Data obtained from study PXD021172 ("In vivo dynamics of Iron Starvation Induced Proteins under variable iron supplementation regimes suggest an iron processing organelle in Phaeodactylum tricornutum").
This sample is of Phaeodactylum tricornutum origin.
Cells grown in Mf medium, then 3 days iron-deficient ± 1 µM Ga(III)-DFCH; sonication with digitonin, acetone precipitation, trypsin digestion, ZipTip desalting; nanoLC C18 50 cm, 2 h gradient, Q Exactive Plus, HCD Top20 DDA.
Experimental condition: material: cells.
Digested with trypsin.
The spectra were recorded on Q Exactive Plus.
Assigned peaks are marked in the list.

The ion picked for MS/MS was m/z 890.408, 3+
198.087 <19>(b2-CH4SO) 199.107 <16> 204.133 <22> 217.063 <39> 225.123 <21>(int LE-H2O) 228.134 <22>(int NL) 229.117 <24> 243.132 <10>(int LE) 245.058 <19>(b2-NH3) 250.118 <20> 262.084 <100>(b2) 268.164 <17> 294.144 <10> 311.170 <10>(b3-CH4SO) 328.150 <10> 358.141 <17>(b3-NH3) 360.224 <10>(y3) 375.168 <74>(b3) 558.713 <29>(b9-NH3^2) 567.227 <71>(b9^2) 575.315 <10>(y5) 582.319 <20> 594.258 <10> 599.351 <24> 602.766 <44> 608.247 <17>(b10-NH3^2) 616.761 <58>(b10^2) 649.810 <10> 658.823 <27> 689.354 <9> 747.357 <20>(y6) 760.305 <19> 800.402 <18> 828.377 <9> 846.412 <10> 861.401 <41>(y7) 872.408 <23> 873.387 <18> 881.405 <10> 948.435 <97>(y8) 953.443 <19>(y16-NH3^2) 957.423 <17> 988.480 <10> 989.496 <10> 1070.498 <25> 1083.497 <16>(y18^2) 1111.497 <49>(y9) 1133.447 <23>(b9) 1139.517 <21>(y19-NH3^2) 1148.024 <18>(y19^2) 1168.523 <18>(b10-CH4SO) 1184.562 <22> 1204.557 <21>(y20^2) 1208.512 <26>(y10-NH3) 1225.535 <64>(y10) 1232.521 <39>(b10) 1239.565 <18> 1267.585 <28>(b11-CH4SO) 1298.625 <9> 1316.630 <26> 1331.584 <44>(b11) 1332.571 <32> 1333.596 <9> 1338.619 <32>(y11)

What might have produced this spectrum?
1. M[Oxidation]NLEENDRDVVINYSND[Carbamidomethyl]NTNVK, probability 0.90

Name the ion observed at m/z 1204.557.
m/z 1204.557 represents y20^2, namely the last 20 residues (LEENDRDVVINYSNDNTNVK), charge 2+.